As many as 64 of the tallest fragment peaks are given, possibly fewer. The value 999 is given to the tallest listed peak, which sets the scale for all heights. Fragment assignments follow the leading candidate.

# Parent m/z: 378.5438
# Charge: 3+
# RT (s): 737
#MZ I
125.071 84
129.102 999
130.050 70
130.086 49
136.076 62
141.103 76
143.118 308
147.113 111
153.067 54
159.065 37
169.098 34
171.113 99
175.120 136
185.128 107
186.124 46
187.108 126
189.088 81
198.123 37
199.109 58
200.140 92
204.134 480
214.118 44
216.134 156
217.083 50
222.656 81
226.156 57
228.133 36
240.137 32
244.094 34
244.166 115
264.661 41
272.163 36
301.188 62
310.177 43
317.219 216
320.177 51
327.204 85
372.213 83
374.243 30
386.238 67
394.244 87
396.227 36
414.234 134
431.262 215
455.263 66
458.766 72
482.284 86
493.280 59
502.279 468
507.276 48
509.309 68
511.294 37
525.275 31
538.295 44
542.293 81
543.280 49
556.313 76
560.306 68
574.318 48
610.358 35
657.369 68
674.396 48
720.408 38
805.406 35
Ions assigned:
204.134	y1 +K(+57.02)
317.219	y2 +L
431.262	y3 +N
560.306	y4 +E
805.406	y7 +GST
216.134	b2 +SK
386.238	b4 +IG
574.318	b6 +ST
186.124	y1-H2O
187.108	y1-NH3
414.234	y3-NH3
542.293	y4-H2O
543.280	y4-NH3
198.123	b2-H2O
199.109	b2-NH3
455.263	b5-H2O
228.133	b5-H2O++
556.313	b6-H2O
Call: SKIGSTENLK(+57.02)
Estimated confidence: 0.35
Not ruled out: anything else, 0.65

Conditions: This sample is of Homo sapiens origin. Recorded for this sample: treatment: GSK3 beta + SAPK4 (MAPK13) + CK1 delta kinases. Digest: trypsin. Spectra were recorded on Orbitrap Exploris 480 using HCD fragmentation.